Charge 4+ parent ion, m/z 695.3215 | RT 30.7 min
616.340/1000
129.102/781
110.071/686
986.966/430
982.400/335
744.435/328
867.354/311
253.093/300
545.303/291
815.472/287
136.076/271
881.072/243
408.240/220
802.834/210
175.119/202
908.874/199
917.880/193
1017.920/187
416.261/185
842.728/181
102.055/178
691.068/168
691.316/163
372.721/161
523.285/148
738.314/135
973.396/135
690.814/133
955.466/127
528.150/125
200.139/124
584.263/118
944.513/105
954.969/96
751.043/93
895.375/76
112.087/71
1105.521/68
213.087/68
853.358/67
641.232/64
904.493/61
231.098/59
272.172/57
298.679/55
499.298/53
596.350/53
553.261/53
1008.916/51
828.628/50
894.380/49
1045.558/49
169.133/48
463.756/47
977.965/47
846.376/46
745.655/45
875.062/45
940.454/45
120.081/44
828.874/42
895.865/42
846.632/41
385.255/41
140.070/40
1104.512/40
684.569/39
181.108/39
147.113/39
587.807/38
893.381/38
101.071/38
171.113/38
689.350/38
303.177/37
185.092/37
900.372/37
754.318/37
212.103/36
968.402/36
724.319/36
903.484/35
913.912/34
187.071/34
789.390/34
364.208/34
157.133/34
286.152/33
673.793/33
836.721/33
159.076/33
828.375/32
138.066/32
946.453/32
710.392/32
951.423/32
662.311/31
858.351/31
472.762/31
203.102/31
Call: none found

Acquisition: Sample organism: Homo sapiens. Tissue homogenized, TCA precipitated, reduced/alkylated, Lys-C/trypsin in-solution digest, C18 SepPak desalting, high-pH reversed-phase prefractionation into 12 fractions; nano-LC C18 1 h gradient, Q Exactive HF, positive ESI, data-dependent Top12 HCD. The proteins had been digested by trypsin. Fragmentation method: HCD.